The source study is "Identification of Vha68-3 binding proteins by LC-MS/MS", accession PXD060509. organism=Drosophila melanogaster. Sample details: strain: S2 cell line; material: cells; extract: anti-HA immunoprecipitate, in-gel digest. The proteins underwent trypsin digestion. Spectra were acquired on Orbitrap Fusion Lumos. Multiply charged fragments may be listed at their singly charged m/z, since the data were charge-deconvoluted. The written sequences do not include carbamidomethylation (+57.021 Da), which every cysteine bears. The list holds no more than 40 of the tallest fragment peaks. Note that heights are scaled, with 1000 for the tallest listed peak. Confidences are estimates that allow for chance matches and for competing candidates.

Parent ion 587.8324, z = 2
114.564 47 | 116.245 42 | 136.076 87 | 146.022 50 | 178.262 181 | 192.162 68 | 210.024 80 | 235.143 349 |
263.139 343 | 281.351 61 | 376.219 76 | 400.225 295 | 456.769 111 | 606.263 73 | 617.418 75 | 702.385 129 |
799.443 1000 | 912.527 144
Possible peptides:
  YVLPLGTQQR (prob. 90%)
Molecular formula: C53H87N15O15
Calculated monoisotopic mass: 1173.6506 Da
Mass error: -0.3 ppm
Share of listed intensity explained: 79%
Bond coverage: 3 of 9
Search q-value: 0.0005
From protein: Heat shock protein 26 (Hsp26, P02517)
Position in protein: 33-42
Species: Drosophila melanogaster
Assigned peaks: immonium Y (136.08), a2 (235.14), b2 (263.14), b3 (376.22), y7²⁺ (400.23), y8²⁺ (456.77), y6 (702.39), y7 (799.44), y8 (912.53)